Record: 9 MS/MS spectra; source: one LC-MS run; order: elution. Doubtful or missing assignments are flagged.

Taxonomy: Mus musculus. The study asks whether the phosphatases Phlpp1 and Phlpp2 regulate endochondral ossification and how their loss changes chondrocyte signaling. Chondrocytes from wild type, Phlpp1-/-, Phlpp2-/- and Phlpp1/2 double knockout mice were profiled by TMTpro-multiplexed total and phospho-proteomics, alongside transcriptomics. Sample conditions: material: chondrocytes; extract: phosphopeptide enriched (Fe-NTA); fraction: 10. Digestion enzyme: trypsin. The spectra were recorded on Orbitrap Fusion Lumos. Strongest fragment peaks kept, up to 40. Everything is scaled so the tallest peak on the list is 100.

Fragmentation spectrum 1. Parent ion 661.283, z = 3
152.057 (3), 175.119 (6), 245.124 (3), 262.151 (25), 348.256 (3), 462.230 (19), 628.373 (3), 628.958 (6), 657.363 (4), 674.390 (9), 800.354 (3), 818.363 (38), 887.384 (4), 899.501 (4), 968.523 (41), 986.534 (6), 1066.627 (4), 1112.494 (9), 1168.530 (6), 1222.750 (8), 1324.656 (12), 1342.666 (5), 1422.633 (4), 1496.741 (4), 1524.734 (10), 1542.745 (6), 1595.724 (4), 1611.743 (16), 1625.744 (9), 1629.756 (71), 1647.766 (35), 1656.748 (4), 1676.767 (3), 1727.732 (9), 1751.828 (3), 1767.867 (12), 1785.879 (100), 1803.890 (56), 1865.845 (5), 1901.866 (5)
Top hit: (+304.21)-S(+79.97)GSRPQS(+79.97)PSGDAESR (about even, 55%); (+304.21)-SGS(+79.97)RPQS(+79.97)PSGDAESR (less likely, 30%)
These differ only in where the modification sits.
Fragment assignments (best match): [(175.119, "y1"), (245.124, "y2-NH3"), (262.151, "y2"), (462.230, "y4"), (674.390, "b4-H3PO4"), (800.354, "y8-H2O"), (818.363, "y8"), (887.384, "y9-H3PO4"), (899.501, "b6-H3PO4"), (1112.494, "y11-H3PO4"), (1422.633, "b11-H3PO4")]

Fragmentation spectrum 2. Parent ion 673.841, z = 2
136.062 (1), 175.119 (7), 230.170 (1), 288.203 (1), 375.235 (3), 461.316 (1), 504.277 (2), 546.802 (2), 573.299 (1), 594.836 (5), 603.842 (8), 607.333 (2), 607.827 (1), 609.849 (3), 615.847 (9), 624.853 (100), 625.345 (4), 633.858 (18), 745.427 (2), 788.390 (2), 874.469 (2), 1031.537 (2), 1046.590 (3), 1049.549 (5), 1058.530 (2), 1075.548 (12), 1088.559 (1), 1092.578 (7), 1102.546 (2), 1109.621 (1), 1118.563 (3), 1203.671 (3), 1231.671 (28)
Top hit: (+304.21)-RTNS(+79.97)ESLR (highly likely, 90%); (+304.21)-RT(+79.97)NSESLR (less likely, 10%)
These differ only in where the modification sits.
Cleavages seen: 5 of 7
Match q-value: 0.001
Fragment assignments (best match): [(175.119, "y1"), (288.203, "y2"), (375.235, "y3"), (461.316, "b1"), (504.277, "y4"), (573.299, "y5-H3PO4"), (624.853, "parent-H3PO4²⁺"), (745.427, "b4-H3PO4"), (788.390, "y7-H3PO4"), (874.469, "b5-H3PO4")]

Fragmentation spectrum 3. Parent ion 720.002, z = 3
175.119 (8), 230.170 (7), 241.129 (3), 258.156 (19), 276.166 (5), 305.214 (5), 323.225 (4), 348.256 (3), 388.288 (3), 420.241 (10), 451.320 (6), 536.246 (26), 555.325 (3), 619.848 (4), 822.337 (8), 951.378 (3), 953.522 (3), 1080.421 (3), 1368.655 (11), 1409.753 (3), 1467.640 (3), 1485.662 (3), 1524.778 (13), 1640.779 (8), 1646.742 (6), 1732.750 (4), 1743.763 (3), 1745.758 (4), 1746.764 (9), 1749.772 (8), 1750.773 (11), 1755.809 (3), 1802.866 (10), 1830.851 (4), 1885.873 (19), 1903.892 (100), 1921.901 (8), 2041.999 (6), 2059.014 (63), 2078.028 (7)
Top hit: (+304.21)-DQK(+304.21)EEGNDYDT(+79.97)R (almost certain, 99%)
Cleavages seen: 7 of 11
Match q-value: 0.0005
Fragment assignments: [(175.119, "y1"), (258.156, "y2-H3PO4"), (305.214, "intact tag"), (420.241, "b1"), (536.246, "y4-H3PO4"), (555.325, "b4²⁺"), (619.848, "b5²⁺"), (822.337, "y7-H3PO4"), (951.378, "y8-H3PO4"), (1080.421, "y9-H3PO4"), (1409.753, "b7"), (1524.778, "b8"), (1640.779, "y11-H3PO4"), (1802.866, "b10")]

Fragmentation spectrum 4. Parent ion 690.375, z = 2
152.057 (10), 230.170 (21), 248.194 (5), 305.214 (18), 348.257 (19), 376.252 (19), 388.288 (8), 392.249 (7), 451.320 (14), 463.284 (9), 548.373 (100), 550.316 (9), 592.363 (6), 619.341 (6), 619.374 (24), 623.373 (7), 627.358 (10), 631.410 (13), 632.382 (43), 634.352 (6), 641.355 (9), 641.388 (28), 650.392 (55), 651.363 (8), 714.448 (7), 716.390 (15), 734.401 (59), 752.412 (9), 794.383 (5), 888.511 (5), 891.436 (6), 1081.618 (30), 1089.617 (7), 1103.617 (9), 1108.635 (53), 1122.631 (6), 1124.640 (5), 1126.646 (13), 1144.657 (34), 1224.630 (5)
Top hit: (+304.21)-ASSTT(+79.97)PK(+304.21) (almost certain, 99%)
Cleavages seen: 6 of 6
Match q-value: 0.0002
Fragment assignments: [(305.214, "intact tag"), (348.257, "a1"), (376.252, "b1"), (451.320, "y1"), (463.284, "b2"), (548.373, "y2"), (550.316, "b3"), (631.410, "y3-H3PO4"), (641.388, "parent-H3PO4²⁺"), (651.363, "b4"), (734.401, "b5-H3PO4")]

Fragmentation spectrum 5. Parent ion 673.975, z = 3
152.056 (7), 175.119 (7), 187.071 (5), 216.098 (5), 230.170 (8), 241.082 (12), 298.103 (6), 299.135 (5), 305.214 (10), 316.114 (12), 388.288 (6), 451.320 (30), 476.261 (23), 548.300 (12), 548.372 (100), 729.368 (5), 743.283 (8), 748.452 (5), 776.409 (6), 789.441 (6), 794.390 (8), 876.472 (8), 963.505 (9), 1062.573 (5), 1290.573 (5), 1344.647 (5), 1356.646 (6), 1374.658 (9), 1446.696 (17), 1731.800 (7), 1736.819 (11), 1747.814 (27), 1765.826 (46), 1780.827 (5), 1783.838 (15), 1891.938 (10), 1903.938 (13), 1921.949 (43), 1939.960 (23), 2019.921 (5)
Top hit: (+42.01)-SEGESQTVVSSGS(+79.97)DPK(+304.21) (more likely than not, 80%); (+42.01)-SEGESQTVVSS(+79.97)GSDPK(+304.21) (less likely, 5%)
These differ only in where the modification sits.
Fragment assignments (best match): [(241.082, "b2-H2O"), (298.103, "b3-H2O"), (305.214, "intact tag"), (316.114, "b3"), (451.320, "y1"), (548.372, "y2"), (743.283, "b7-H2O"), (789.441, "y5-H3PO4"), (876.472, "y6-H3PO4"), (963.505, "y7-H3PO4"), (1062.573, "y8-H3PO4"), (2019.921, "parent")]

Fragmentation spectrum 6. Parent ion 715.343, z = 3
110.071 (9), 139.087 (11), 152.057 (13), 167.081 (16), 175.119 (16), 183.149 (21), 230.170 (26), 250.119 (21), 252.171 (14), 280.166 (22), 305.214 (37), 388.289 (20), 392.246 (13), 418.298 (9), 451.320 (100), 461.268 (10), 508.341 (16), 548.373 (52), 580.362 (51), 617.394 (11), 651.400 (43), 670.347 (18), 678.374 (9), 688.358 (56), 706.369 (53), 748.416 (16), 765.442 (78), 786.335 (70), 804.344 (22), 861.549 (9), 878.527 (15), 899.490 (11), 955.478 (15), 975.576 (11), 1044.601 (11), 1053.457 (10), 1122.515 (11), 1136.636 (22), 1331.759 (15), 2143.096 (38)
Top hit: (+304.21)-SS(+79.97)TGSPTS(+79.97)PINAEK(+304.21) (about even, 55%); (+304.21)-SST(+79.97)GSPTS(+79.97)PINAEK(+304.21) (less likely, 30%); (+304.21)-SSTGS(+79.97)PTS(+79.97)PINAEK(+304.21) (less likely, 5%)
These differ only in where the modification sits.
Fragment assignments (best match): [(305.214, "intact tag"), (392.246, "b1"), (451.320, "y1"), (461.268, "b2-H3PO4"), (580.362, "y2"), (651.400, "y3"), (706.369, "b5-H3PO4"), (748.416, "y4-NH3"), (765.442, "y4"), (786.335, "b5-H2O"), (804.344, "b5"), (878.527, "y5"), (975.576, "y6"), (1044.601, "y7-H3PO4")]

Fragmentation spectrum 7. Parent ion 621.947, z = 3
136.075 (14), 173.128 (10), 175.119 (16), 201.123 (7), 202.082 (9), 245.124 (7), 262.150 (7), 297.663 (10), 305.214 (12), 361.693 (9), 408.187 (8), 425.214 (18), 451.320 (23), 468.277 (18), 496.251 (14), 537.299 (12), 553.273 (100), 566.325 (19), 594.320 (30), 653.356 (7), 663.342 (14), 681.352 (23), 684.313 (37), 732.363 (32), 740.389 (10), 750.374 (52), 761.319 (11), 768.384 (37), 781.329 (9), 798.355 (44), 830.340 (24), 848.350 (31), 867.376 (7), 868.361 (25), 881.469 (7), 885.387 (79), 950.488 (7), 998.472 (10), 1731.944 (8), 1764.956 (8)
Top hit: (+304.21)-YS(+79.97)GSSLSNMGAYSR (almost certain, 99%)
Cleavages seen: 10 of 13
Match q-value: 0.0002
Fragment assignments: [(136.075, "imm. Y"), (173.128, "internal SL-CO"), (175.119, "y1"), (201.123, "internal SL"), (202.082, "internal SN"), (245.124, "y2-NH3"), (262.150, "y2"), (305.214, "intact tag"), (408.187, "y3-NH3"), (425.214, "y3"), (468.277, "b1"), (496.251, "y4"), (537.299, "b2-H3PO4"), (553.273, "y5"), (594.320, "b3-H3PO4"), (681.352, "b4-H3PO4"), (684.313, "y6"), (761.319, "b4-H2O"), (768.384, "b5-H3PO4"), (781.329, "y7-NH3"), (798.355, "y7"), (848.350, "b5-H2O"), (867.376, "y8-H2O"), (868.361, "y8-NH3"), (881.469, "b6-H3PO4"), (885.387, "y8"), (998.472, "y9")]

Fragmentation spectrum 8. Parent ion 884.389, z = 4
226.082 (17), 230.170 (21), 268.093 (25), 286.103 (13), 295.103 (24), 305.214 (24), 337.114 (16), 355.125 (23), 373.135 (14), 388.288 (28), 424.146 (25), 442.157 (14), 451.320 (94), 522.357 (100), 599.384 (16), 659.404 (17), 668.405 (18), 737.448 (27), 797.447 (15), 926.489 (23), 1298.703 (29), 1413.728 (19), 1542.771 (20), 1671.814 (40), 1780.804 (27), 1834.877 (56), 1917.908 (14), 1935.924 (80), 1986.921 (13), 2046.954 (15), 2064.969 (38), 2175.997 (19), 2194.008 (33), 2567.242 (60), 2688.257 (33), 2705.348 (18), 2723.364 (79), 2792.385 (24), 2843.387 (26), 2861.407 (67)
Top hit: (+42.01)-SSS(+79.97)SSSS(+79.97)PK(+304.21)EETYEEDREFESQAK(+304.21) (less likely, 20%); (+42.01)-SS(+79.97)SSSSS(+79.97)PK(+304.21)EETYEEDREFESQAK(+304.21) (less likely, 20%); (+42.01)-S(+79.97)SSSSSS(+79.97)PK(+304.21)EETYEEDREFESQAK(+304.21) (less likely, 15%)
These differ only in where the modification sits.
Fragment assignments (best match): [(286.103, "b3-H3PO4"), (305.214, "intact tag"), (373.135, "b4-H3PO4"), (451.320, "y1"), (522.357, "y2"), (659.404, "internal PK(+304.21)E"), (737.448, "y4"), (1298.703, "y8"), (1413.728, "y9"), (1542.771, "y10"), (1671.814, "y11"), (1834.877, "y12"), (1917.908, "y13-H2O"), (1935.924, "y13"), (2046.954, "y14-H2O"), (2064.969, "y14"), (2175.997, "y15-H2O"), (2194.008, "y15"), (2705.348, "y17-H2O"), (2723.364, "y17"), (2792.385, "y18-H3PO4")]

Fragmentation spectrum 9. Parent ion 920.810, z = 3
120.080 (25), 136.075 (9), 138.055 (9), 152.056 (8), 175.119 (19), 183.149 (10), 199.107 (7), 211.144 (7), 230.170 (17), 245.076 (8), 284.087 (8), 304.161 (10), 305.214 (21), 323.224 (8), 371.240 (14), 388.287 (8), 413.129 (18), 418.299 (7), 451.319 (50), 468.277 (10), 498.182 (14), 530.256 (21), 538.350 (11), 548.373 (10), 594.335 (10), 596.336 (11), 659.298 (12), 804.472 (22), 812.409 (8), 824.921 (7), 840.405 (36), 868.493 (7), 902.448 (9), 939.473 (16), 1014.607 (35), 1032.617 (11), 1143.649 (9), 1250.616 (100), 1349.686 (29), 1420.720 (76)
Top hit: (+304.21)-RDSETIEDVAVEPLPLPGS(+79.97)PVR (highly likely, 90%)
Cleavages seen: 7 of 21
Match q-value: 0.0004
Fragment assignments: [(175.119, "y1"), (183.149, "internal PL-CO"), (211.144, "internal PL"), (245.076, "internal ED"), (305.214, "intact tag"), (371.240, "y3"), (594.335, "y6-H3PO4"), (804.472, "y8-H3PO4"), (824.921, "b12²⁺"), (902.448, "y8"), (1014.607, "y10-H3PO4"), (1143.649, "y11-H3PO4"), (1250.616, "b8"), (1349.686, "b9"), (1420.720, "b10")]